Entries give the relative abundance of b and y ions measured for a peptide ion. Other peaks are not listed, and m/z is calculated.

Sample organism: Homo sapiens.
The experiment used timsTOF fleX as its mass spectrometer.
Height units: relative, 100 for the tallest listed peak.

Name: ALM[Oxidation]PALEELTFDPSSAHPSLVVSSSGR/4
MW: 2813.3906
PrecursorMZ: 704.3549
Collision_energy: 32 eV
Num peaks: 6
592.305 20 y6
734.381 100 y15²⁺
742.380 36 b7
871.423 39 b8
972.495 65 y19²⁺
988.542 44 y10

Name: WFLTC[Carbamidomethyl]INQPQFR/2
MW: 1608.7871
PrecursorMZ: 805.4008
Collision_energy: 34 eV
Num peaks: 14
334.155 54 b2
447.239 42 b3
547.299 100 y4
548.287 49 b4
675.357 56 y5
708.317 34 b5
789.400 69 y6
821.401 44 b6
902.484 59 y7
935.444 6 b7
1062.515 49 y8
1063.503 23 b8
1163.563 76 y9
1276.647 32 y10

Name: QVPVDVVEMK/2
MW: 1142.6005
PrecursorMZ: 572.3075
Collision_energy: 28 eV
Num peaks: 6
407.196 25 y3
506.264 40 y4
720.360 65 y6
819.428 42 y7
916.481 100 y8
1015.549 48 y9

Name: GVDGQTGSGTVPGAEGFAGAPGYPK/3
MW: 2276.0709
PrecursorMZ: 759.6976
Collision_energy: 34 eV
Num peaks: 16
457.204 59 b5
558.252 76 b6
561.303 100 y5
615.273 82 b7
632.340 29 y6
659.825 84 y14²⁺
689.362 65 y7
759.883 59 y16²⁺
760.399 53 y8
907.467 74 y9
959.443 91 b11
1093.531 91 y11
1113.517 65 b13
1184.554 29 b14
1313.597 13 b15
1370.618 31 b16

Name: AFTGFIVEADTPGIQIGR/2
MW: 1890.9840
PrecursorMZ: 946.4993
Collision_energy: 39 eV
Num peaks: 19
345.224 52 y3
473.283 52 y4
524.250 85 b5
586.367 22 y5
637.334 100 b6
643.389 61 y6
736.403 49 b7
740.441 80 y7
841.489 52 y8
865.445 12 b8
936.483 12 b9
956.516 50 y9
1027.553 36 y10
1051.510 32 b10
1152.557 88 b11
1156.596 14 y11
1255.664 48 y12
1368.748 66 y13
1572.838 36 y15